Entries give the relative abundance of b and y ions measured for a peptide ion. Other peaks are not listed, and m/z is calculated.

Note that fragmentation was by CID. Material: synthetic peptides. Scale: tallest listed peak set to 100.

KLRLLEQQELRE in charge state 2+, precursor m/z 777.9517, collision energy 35
242.186 (I=1) b2
304.162 (I=2) y2
377.253 (I=1) b6^2
398.287 (I=4) b3
417.246 (I=22) y3
441.282 (I=1) b7^2
466.228 (I=1) y7^2
505.311 (I=1) b8^2
511.371 (I=2) b4
522.770 (I=1) y8^2
546.288 (I=2) y4
569.833 (I=4) b9^2
579.312 (I=2) y9^2
624.456 (I=5) b5
626.375 (I=4) b10^2
657.362 (I=34) y10^2
674.347 (I=9) y5
704.425 (I=59) b11^2
713.904 (I=100) y11^2
753.498 (I=28) b6
802.405 (I=20) y6
881.557 (I=9) b7
931.448 (I=5) y7
1009.615 (I=5) b8
1044.532 (I=7) y8
1138.658 (I=35) b9
1157.616 (I=15) y9
1251.742 (I=4) b10
1313.717 (I=9) y10
1407.843 (I=1) b11
1426.801 (I=5) y11

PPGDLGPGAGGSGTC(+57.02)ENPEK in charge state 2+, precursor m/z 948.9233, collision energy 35
276.155 (I=1) y2
367.161 (I=68) b4
373.208 (I=41) y3
480.245 (I=18) b5
487.251 (I=30) y4
537.267 (I=17) b6
568.238 (I=1) y11^2
616.294 (I=6) y5
632.267 (I=3) y13^2
634.320 (I=1) b7
680.794 (I=10) y14^2
691.341 (I=4) b8
709.304 (I=8) y15^2
762.378 (I=30) b9
765.846 (I=8) y16^2
776.324 (I=13) y6
819.400 (I=10) b10
823.360 (I=1) y17^2
851.870 (I=13) y18^2
876.421 (I=7) b11
877.372 (I=10) y7
900.397 (I=73) y19^2
934.393 (I=18) y8
963.453 (I=6) b12
1020.474 (I=3) b13
1021.425 (I=15) y9
1078.447 (I=23) y10
1121.522 (I=7) b14
1135.468 (I=70) y11
1206.505 (I=17) y12
1263.527 (I=17) y13
1281.553 (I=10) b15
1360.580 (I=69) y14
1410.595 (I=55) b16
1417.601 (I=59) y15
1524.638 (I=100) b17
1530.685 (I=74) y16
1645.712 (I=4) y17
1702.734 (I=6) y18
1750.734 (I=14) b19
1799.786 (I=2) y19

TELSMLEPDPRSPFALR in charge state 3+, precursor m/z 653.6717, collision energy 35
231.098 (I=9) b2
288.203 (I=1) y2
302.184 (I=1) y5^2
344.182 (I=6) b3
359.240 (I=1) y3
423.751 (I=9) y7^2
431.214 (I=4) b4
472.277 (I=100) y8^2
562.254 (I=5) b5
578.317 (I=26) y10^2
635.311 (I=29) b11^2
642.838 (I=18) y11^2
675.338 (I=3) b6
690.393 (I=1) y6
699.380 (I=41) y12^2
727.353 (I=1) b13^2
764.901 (I=19) y13^2
804.381 (I=10) b7
808.417 (I=43) y14^2
836.406 (I=1) b15^2
846.494 (I=9) y7
864.959 (I=76) y15^2
892.948 (I=1) b16^2
901.434 (I=1) b8
929.480 (I=2) y16^2
943.547 (I=2) y8
1016.461 (I=17) b9
1058.574 (I=1) y9
1113.513 (I=2) b10
1356.646 (I=1) b12

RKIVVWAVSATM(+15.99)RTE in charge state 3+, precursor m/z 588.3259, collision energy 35
203.108 (I=1) y3^2
249.108 (I=8) y2
249.182 (I=8) b4^2
285.203 (I=5) b2
298.716 (I=3) b5^2
327.150 (I=6) y5^2
362.668 (I=2) y6^2
391.755 (I=12) b6^2
398.287 (I=7) b3
405.209 (I=18) y3
406.184 (I=11) y7^2
427.274 (I=39) b7^2
455.719 (I=19) y8^2
476.808 (I=100) b8^2
491.237 (I=4) y9^2
497.356 (I=37) b4
520.324 (I=36) b9^2
552.245 (I=31) y4
555.843 (I=70) b10^2
596.424 (I=10) b5
606.367 (I=21) b11^2
633.811 (I=5) y11^2
653.292 (I=73) y5
679.884 (I=18) b12^2
683.345 (I=7) y12^2
724.329 (I=46) y6
757.935 (I=43) b13^2
782.504 (I=10) b6
803.935 (I=10) y14^2
808.459 (I=74) b14^2
811.361 (I=81) y7
853.541 (I=25) b7
910.430 (I=17) y8
952.609 (I=15) b8
981.467 (I=6) y9
1039.641 (I=2) b9
1110.678 (I=1) b10
1167.546 (I=1) y10
1266.615 (I=1) y11

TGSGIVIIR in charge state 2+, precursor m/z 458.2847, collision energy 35
159.076 (I=10) b2
175.119 (I=25) y1
246.108 (I=8) b3
288.203 (I=23) y2
303.130 (I=7) b4
307.223 (I=1) y5^2
335.734 (I=2) y6^2
379.250 (I=11) y7^2
401.287 (I=51) y3
407.761 (I=5) y8^2
416.214 (I=72) b5
500.355 (I=100) y4
515.282 (I=16) b6
613.440 (I=14) y5
628.366 (I=8) b7
670.461 (I=21) y6
741.451 (I=8) b8
757.493 (I=25) y7
814.515 (I=2) y8

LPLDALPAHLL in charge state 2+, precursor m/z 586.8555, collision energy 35
211.144 (I=5) b2
245.186 (I=4) y2
275.671 (I=1) y5^2
324.228 (I=4) b3
332.213 (I=1) y6^2
382.245 (I=5) y3
425.245 (I=1) y8^2
439.255 (I=10) b4
453.282 (I=1) y4
464.766 (I=100) b9^2
510.292 (I=17) b5
521.308 (I=73) b10^2
530.313 (I=52) y10^2
550.335 (I=59) y5
623.376 (I=23) b6
663.419 (I=16) y6
720.429 (I=1) b7
734.456 (I=12) y7
791.466 (I=11) b8
849.483 (I=19) y8
928.525 (I=10) b9
962.567 (I=14) y9
1041.609 (I=1) b10
1059.620 (I=2) y10

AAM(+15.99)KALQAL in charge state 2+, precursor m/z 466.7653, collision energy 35
132.102 (I=1) y1
143.081 (I=3) b2
203.139 (I=39) y2
245.128 (I=1) b5^2
290.117 (I=9) b3
301.670 (I=1) b6^2
322.211 (I=1) y6^2
331.198 (I=24) y3
365.699 (I=18) b7^2
395.728 (I=42) y7^2
401.218 (I=100) b8^2
418.212 (I=9) b4
431.247 (I=13) y8^2
444.282 (I=14) y4
489.249 (I=10) b5
515.319 (I=6) y5
602.333 (I=48) b6
643.414 (I=21) y6
730.392 (I=72) b7
790.449 (I=18) y7
801.429 (I=24) b8
861.486 (I=1) y8

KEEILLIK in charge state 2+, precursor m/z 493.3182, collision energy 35
147.113 (I=7) y1
250.639 (I=1) b4^2
258.145 (I=3) b2
260.197 (I=12) y2
307.181 (I=1) b5^2
363.723 (I=1) b6^2
373.281 (I=8) y3
387.187 (I=2) b3
420.265 (I=1) b7^2
486.365 (I=8) y4
500.271 (I=2) b4
599.449 (I=13) y5
613.356 (I=7) b5
726.440 (I=24) b6
728.492 (I=47) y6
839.524 (I=38) b7
857.534 (I=100) y7

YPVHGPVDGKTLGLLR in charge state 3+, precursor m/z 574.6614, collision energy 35
175.119 (I=2) y1
201.147 (I=1) y3^2
249.129 (I=1) b4^2
261.123 (I=8) b2
286.200 (I=2) y5^2
288.203 (I=3) y2
326.166 (I=1) b6^2
336.724 (I=2) y6^2
360.192 (I=6) b3
401.287 (I=4) y3
429.282 (I=65) y8^2
458.309 (I=35) y4
486.795 (I=4) y9^2
497.251 (I=14) b4
525.772 (I=25) b10^2
536.330 (I=8) y10^2
554.272 (I=18) b5
571.393 (I=3) y5
576.296 (I=1) b11^2
584.856 (I=5) y11^2
613.367 (I=62) y12^2
632.838 (I=11) b12^2
651.325 (I=3) b6
661.349 (I=3) b13^2
672.440 (I=61) y6
681.896 (I=100) y13^2
717.891 (I=9) b14^2
731.430 (I=27) y14^2
750.393 (I=8) b7
774.433 (I=5) b15^2
779.957 (I=11) y15^2
800.535 (I=1) y7
857.557 (I=5) y8
865.420 (I=48) b8
922.442 (I=10) b9
972.584 (I=2) y9
1050.537 (I=6) b10
1071.652 (I=1) y10
1151.584 (I=1) b11
1168.705 (I=1) y11
1225.726 (I=1) y12
1264.668 (I=1) b12
1321.690 (I=1) b13
1362.785 (I=1) y13

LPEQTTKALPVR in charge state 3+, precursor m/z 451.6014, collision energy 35
175.119 (I=3) y1
186.124 (I=2) y3^2
211.144 (I=2) b2
274.187 (I=1) y2
278.184 (I=1) y5^2
340.187 (I=1) b3
342.232 (I=2) y6^2
371.240 (I=19) y3
392.756 (I=2) y7^2
435.240 (I=5) b8^2
443.279 (I=5) y8^2
468.245 (I=1) b4
484.324 (I=4) y4
491.782 (I=4) b9^2
507.309 (I=7) y9^2
540.308 (I=1) b10^2
555.361 (I=11) y5
569.293 (I=1) b5
571.830 (I=100) y10^2
620.356 (I=71) y11^2
670.341 (I=2) b6
683.456 (I=1) y6
784.504 (I=1) y7
798.436 (I=2) b7
869.473 (I=1) b8
885.552 (I=1) y8
982.557 (I=1) b9
1013.610 (I=1) y9

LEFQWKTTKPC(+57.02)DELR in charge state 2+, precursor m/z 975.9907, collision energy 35
288.203 (I=5) y2
390.202 (I=2) b3
417.246 (I=19) y3
459.229 (I=2) y7^2
467.245 (I=1) b7^2
518.261 (I=4) b4
532.273 (I=2) y4
560.277 (I=1) y9^2
624.324 (I=2) y10^2
630.343 (I=1) b10^2
692.303 (I=3) y5
704.340 (I=15) b5
710.358 (I=1) b11^2
717.364 (I=10) y11^2
767.872 (I=1) b12^2
781.393 (I=3) y12^2
789.356 (I=100) y6
832.393 (I=6) b13^2
832.435 (I=6) b6
854.927 (I=46) y13^2
888.935 (I=1) b14^2
917.451 (I=23) y7
919.449 (I=6) y14^2
933.483 (I=16) b7
1018.499 (I=29) y8
1034.531 (I=11) b8
1119.546 (I=61) y9
1162.625 (I=21) b9
1247.641 (I=33) y10
1259.678 (I=2) b10
1419.709 (I=1) b11
1433.721 (I=11) y11
1534.736 (I=16) b12
1561.779 (I=1) y12
1663.778 (I=6) b13
1708.848 (I=1) y13
1776.863 (I=3) b14

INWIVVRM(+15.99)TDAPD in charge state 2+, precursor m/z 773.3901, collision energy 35
228.134 (I=1) b2
231.098 (I=21) y2
302.135 (I=5) y3
411.177 (I=1) y7^2
414.214 (I=8) b3
417.162 (I=2) y4
441.271 (I=1) b7^2
510.245 (I=1) y9^2
518.209 (I=2) y5
527.298 (I=7) b4
565.313 (I=1) b9^2
626.366 (I=6) b5
658.345 (I=14) b11^2
659.827 (I=6) y11^2
665.245 (I=4) y6
706.871 (I=22) b12^2
725.434 (I=15) b6
821.346 (I=18) y7
881.536 (I=5) b7
920.414 (I=11) y8
1019.483 (I=13) y9
1028.571 (I=6) b8
1129.619 (I=7) b9
1132.567 (I=4) y10
1244.646 (I=15) b10
1315.683 (I=100) b11
1318.646 (I=3) y11
1432.689 (I=1) y12

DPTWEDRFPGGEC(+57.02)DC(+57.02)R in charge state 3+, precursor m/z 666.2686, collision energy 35
213.087 (I=2) b2
305.607 (I=1) y4^2
314.135 (I=7) b3
335.150 (I=20) y2
370.129 (I=1) y5^2
398.639 (I=3) y6^2
450.696 (I=5) b7^2
475.676 (I=29) y8^2
500.214 (I=7) b4
524.230 (I=12) b8^2
549.211 (I=6) y9^2
572.757 (I=7) b9^2
601.267 (I=7) b10^2
610.207 (I=13) y4
627.261 (I=19) y10^2
629.257 (I=12) b5
684.775 (I=20) y11^2
694.299 (I=4) b12^2
739.250 (I=4) y5
744.284 (I=5) b6
749.296 (I=73) y12^2
774.315 (I=5) b13^2
796.271 (I=4) y6
831.828 (I=11) b14^2
842.336 (I=100) y13^2
853.293 (I=13) y7
892.859 (I=51) y14^2
900.385 (I=6) b7
911.843 (I=2) b15^2
941.386 (I=2) y15^2
950.345 (I=17) y8
1047.453 (I=13) b8
1097.414 (I=2) y9
1144.506 (I=1) b9
1201.527 (I=2) b10
1253.515 (I=1) y10
1258.549 (I=1) b11
1387.591 (I=1) b12

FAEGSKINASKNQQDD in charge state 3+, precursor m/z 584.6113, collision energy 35
219.113 (I=20) b2
249.072 (I=4) y2
348.155 (I=6) b3
367.198 (I=1) b7^2
374.167 (I=1) y6^2
377.130 (I=2) y3
405.177 (I=1) b4
417.683 (I=1) y7^2
424.219 (I=1) b8^2
453.202 (I=1) y8^2
459.738 (I=1) b9^2
492.209 (I=1) b5
503.254 (I=2) b10^2
505.189 (I=1) y4
510.223 (I=1) y9^2
566.765 (I=7) y10^2
567.301 (I=7) b11^2
619.232 (I=2) y5
620.304 (I=1) b6
624.323 (I=1) b12^2
630.813 (I=2) y11^2
674.329 (I=6) y12^2
688.352 (I=5) b13^2
702.839 (I=60) y13^2
733.388 (I=2) b7
747.327 (I=3) y6
752.381 (I=17) b14^2
767.361 (I=100) y14^2
802.879 (I=34) y15^2
809.895 (I=13) b15^2
834.359 (I=4) y7
847.431 (I=1) b8
905.396 (I=2) y8
918.468 (I=2) b9
1005.500 (I=1) b10
1019.439 (I=1) y9
1132.523 (I=1) y10
1133.595 (I=1) b11
1247.638 (I=1) b12